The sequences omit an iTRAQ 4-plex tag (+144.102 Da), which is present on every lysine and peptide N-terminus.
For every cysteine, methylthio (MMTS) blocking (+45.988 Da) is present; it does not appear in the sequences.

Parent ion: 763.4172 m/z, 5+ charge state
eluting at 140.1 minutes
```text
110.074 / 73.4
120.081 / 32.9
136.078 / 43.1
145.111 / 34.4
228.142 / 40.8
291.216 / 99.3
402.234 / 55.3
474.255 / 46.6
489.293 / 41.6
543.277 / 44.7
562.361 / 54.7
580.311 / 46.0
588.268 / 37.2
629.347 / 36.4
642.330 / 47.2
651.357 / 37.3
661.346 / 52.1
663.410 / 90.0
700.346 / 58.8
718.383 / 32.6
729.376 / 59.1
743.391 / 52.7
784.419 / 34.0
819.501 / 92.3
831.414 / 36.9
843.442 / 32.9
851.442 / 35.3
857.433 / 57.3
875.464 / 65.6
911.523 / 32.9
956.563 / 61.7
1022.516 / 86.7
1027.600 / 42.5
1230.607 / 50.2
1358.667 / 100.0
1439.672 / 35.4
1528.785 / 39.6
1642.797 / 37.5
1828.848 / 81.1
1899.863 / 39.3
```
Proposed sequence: SIESVTNFHAQVANADALLIASPEYAHGVTGTIK 90%
Calculated mass: 3811.9988 Da
Matched intensity: 63%
Bond coverage: 15 of 33
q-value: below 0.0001
Assignments: 1358.667 = b11+, 291.216 = y1+, 819.501 = y7+, 663.410 = y5+, 1022.516 = b8+, 1828.848 = b16+, 110.074 = immonium H, 875.464 = b7+, 956.563 = y8+, 729.376 = b12++, 857.433 = b15++, 562.361 = y4+, 743.391 = y13-H2O++, 1230.607 = b10+, 543.277 = b4-H2O+, 136.078 = immonium Y, 1027.600 = y9+, 1528.785 = b13+, 1642.797 = b14+, 651.357 = y11-H2O++, 120.081 = immonium F

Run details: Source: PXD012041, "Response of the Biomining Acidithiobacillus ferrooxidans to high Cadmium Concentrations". The material is from Acidithiobacillus ferrooxidans ATCC 53993. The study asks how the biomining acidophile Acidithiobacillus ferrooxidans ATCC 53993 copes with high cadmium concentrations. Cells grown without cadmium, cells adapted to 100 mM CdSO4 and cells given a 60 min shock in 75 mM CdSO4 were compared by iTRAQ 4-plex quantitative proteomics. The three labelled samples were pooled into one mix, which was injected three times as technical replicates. Sample conditions: strain: ATCC 53993; material: cells; itraq mix: control (114), adapted to 100 mM CdSO4 (115), 60 min shock in 75 mM CdSO4 (116). Digestion: trypsin. These spectra were measured on TripleTOF 5600.